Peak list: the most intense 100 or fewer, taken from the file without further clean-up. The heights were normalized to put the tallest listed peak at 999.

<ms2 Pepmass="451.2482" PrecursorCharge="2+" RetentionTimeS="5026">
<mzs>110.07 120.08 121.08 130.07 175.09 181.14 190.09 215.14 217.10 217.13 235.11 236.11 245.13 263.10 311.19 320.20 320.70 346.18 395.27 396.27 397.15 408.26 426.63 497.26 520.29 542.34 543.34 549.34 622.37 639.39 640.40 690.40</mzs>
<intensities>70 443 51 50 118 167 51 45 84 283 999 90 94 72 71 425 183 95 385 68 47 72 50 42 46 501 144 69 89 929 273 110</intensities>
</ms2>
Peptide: DFPFTIR(+6.02) (prob. 98%)
Modifications: a heavy SILAC label on R7 | Calculated monoisotopic mass: 900.4801 Da | Bond coverage: 4 of 6 | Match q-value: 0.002 | Species: Homo sapiens
Peak identities: immonium F at 120.08, immonium F 13C at 121.08, y1 at 181.14, internal TI at 215.14, internal FP-CO at 217.13, a2 at 235.11, a2 13C at 236.11, internal FP at 245.13, b2 at 263.10, y5-H2O 2+ at 311.19, y5 2+ at 320.20, y5 2+ 13C at 320.70, internal PFT at 346.18, y3 at 395.27, y3 13C at 396.27, y4 at 542.34, y4 13C at 543.34, y5-NH3 at 622.37, y5 at 639.39, y5 13C at 640.40

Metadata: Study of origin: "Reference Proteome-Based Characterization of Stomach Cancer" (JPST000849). The sample was prepared from Homo sapiens. Gastric cancer cell lysates mixed with a heavy SILAC-labelled reference proteome, digested, peptides fractionated, and fractions analysed by LC-MS/MS on a Q Exactive. Experimental condition: strain: SNU-16; material: cells; health: stomach cancer; fraction: fraction 6. Digestion was done with trypsin. Fragment spectra were generated by HCD and measured on Q Exactive.